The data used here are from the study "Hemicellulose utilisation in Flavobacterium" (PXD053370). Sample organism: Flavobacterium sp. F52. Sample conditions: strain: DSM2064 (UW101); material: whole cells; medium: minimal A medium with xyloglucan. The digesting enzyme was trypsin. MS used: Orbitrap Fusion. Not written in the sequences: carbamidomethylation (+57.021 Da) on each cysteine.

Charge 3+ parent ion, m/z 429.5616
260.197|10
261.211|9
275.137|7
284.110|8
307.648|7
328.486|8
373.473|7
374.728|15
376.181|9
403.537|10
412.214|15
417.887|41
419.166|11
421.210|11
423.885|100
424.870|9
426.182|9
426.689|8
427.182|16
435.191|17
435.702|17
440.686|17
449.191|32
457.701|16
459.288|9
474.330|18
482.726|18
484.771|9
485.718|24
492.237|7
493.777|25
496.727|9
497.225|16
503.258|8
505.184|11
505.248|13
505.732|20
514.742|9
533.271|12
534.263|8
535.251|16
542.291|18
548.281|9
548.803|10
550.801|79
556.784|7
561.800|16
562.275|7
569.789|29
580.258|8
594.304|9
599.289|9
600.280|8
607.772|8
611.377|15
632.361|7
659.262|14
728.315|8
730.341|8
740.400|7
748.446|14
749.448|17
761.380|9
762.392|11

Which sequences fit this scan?
WNTHHHTLLK
Est. probability: 0.99

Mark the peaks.
mz,ion
260.197,y2 +LK
474.330,y4 +TL
611.377,y5 +H
748.446,y6 +H
374.728,y6^2+
493.777,y8^2+ +TH
550.801,y9^2+ +N
457.701,b7^2+
484.771,y8-H2O^2+
542.291,y9-NH3^2+
659.262,b5-NH3
449.191,b7-NH3^2+
505.248,b8-H2O^2+
505.732,b8-NH3^2+
562.275,b9-NH3^2+
423.885,precursor-NH3^3+

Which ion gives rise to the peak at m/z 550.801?
The peak at m/z 550.801 belongs to y9^2+, i.e. the last 9 residues (NTHHHTLLK), charge 2+.